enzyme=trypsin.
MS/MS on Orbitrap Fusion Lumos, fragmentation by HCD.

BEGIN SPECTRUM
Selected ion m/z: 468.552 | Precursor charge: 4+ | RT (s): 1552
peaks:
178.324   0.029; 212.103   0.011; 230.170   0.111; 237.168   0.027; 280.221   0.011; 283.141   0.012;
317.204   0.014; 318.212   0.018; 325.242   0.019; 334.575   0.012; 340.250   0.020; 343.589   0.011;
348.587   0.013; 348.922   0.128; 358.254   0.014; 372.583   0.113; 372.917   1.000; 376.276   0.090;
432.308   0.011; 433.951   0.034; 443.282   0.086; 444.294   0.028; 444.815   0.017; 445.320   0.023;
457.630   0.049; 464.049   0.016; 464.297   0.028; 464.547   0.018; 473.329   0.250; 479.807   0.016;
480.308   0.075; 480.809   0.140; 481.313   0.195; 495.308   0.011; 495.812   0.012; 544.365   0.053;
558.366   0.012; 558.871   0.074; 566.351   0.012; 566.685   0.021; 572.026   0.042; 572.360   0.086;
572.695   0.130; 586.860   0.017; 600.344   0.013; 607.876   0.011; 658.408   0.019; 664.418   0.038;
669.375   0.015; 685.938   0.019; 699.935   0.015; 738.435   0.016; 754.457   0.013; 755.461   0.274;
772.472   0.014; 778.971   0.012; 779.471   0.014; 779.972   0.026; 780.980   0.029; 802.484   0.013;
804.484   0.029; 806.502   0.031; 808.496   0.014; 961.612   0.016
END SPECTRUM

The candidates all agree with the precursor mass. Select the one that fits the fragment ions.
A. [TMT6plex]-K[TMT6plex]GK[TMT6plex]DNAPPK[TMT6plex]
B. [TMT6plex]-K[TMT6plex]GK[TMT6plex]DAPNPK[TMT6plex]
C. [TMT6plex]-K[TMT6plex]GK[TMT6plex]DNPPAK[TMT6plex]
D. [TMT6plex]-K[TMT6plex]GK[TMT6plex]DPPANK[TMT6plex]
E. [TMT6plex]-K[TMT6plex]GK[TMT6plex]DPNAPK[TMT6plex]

[TMT6plex]-K[TMT6plex]GK[TMT6plex]DPNAPK[TMT6plex] (E). Tally of matched b and y ions: 8 for A, 8 for B, 8 for C, 6 for D and 12 for E.

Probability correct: 99%
Peak annotations:
- 212.103: int PN
- 230.170: whole tag
- 237.168: y(2) 2+
- 283.141: int PNA
- 334.575: b(3) 3+
- 372.917: b(4) 3+
- 376.276: y(1)
- 443.282: b(6) 3+
- 464.049: precursor-H2O 4+
- 464.297: precursor-NH3 4+
- 464.547: precursor-NH3 4+ 13C
- 473.329: y(2)
- 544.365: y(3)
- 558.871: b(4) 2+
- 658.408: y(4)
- 664.418: b(6) 2+
- 699.935: b(7) 2+
- 738.435: y(5)-NH3
- 755.461: y(5)